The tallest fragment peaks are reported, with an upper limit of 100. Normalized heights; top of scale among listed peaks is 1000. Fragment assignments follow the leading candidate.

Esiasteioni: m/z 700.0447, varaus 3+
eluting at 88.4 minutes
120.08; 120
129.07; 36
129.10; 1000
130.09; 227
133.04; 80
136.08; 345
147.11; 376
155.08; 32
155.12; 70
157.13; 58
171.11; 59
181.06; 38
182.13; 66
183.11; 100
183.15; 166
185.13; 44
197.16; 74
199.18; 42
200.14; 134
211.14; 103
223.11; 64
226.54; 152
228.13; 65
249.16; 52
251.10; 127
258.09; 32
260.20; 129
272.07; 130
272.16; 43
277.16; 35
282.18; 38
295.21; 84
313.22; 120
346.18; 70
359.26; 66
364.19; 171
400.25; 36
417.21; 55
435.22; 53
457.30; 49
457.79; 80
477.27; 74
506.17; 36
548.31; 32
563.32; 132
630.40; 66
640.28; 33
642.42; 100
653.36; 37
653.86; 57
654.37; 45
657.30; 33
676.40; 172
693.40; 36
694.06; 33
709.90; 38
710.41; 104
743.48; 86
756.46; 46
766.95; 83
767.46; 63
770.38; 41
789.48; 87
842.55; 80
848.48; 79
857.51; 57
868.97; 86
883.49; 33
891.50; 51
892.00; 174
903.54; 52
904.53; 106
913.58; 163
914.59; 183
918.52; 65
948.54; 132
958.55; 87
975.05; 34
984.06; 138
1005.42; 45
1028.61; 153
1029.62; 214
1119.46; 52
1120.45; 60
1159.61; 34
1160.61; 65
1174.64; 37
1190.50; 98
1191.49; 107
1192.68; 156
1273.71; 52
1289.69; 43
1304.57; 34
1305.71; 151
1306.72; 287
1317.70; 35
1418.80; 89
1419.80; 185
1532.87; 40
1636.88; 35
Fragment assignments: 129.10: y1-H2O, 130.09: y1-NH3, 147.11: y1, 640.28: b6-NH3, 642.42: y6, 657.30: b6, 756.46: y7, 770.38: b7, 857.51: y8, 958.55: y9
Potential peptides:
1) QGVEWGIVDGVTTNPTLIAK [90%]
Molecular formula: C94H152N24O30
Calculated monoisotopic mass: 2097.1106 Da
Matched intensity: 21%
Backbone bonds with an ion: 7 of 19
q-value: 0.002
Measured neutral mass: 2097.112 Da
Stretches of unproven order: Q1-G6, V8-V11, P15-A19
Likely interfering peptide: KAISYIINYDAVIRDVLK, charge 3, m/z 698.74; its peaks: 200.14: b2, 260.20: y2, 313.22: b3, 359.26: y3, 400.25: b4, 563.32: b5, 630.40: y5, 676.40: b6, 743.48: y6, 789.48: b7, 842.55: y7, 913.58: y8, 1028.61: y9, 1305.71: y11, 1418.80: y12

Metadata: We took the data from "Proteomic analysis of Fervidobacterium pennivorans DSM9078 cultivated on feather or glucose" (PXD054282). The sample analysed here came from Fervidobacterium pennivorans DSM 9078. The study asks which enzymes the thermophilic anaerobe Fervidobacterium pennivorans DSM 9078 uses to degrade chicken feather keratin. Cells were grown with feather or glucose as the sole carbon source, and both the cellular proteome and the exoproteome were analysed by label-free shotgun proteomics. Peptides were generated by digestion with trypsin. Acquisition was done on Orbitrap Exploris 480.